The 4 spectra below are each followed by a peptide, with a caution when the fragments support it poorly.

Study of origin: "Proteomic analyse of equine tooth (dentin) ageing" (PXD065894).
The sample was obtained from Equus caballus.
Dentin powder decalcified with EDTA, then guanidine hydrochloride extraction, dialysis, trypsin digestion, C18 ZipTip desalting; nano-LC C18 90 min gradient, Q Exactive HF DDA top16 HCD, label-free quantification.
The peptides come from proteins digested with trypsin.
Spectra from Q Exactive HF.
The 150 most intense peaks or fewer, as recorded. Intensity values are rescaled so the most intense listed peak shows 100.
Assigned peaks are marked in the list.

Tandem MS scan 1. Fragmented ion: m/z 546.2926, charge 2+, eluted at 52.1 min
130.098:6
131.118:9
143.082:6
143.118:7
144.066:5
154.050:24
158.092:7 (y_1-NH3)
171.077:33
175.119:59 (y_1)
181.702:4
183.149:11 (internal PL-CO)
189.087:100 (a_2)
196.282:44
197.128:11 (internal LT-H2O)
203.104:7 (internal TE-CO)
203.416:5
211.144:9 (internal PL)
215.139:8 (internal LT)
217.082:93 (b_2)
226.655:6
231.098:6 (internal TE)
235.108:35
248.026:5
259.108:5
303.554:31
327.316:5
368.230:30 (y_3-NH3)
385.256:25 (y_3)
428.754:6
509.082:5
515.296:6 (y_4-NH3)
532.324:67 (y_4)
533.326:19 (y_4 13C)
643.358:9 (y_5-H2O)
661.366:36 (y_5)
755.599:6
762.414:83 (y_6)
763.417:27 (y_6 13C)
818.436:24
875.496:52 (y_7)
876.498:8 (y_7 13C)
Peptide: SELTEFPLR
Confidence: 99%

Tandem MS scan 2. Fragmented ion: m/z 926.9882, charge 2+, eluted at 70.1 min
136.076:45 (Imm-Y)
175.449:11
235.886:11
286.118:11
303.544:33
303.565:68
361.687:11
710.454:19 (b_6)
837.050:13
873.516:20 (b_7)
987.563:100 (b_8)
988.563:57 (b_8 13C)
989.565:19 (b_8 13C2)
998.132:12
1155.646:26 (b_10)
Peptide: VRVELLYNPAFC[Carbamidomethyl]SLAT
Confidence: 90%

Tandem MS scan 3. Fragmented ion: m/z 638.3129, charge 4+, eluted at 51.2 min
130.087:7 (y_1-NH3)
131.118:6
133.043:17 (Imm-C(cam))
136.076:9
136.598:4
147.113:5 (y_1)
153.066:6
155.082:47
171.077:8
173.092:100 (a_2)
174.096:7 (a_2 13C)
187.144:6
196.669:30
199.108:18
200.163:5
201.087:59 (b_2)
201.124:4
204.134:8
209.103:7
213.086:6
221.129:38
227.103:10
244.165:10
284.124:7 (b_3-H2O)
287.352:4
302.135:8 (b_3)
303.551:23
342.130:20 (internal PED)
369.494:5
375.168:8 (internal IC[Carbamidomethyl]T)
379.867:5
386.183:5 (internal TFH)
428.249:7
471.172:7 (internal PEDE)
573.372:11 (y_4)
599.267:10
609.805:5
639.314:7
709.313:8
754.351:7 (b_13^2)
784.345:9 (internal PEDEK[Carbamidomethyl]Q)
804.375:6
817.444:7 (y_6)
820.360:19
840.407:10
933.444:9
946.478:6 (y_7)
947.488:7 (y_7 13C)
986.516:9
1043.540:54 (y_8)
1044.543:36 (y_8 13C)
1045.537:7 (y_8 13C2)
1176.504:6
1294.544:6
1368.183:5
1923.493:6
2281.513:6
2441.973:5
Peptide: AETFTFHADIC[Carbamidomethyl]TLPEDEK[Carbamidomethyl]QIK
Confidence: 25%
Other contenders: something unlisted (confidence 75%)

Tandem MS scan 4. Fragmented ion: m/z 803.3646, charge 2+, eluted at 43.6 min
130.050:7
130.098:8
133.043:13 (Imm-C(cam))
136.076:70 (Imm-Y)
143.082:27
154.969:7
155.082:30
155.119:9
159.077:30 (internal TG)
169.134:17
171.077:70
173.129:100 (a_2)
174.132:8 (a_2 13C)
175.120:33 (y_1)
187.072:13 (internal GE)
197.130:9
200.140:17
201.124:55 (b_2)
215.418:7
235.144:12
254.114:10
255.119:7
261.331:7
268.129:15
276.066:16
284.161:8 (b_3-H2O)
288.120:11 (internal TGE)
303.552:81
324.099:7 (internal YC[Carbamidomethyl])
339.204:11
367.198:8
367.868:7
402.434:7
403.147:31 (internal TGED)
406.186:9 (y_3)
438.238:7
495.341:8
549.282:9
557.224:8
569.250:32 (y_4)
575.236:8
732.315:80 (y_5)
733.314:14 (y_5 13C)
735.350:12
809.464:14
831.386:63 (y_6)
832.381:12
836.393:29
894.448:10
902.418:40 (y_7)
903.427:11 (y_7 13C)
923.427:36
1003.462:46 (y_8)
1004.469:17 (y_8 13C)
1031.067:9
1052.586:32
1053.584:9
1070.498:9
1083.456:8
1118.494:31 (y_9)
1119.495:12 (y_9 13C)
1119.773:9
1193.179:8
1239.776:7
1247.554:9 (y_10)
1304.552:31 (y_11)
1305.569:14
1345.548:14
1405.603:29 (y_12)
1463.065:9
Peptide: SLTGEDTAVYYC[Carbamidomethyl]AR
Confidence: 99%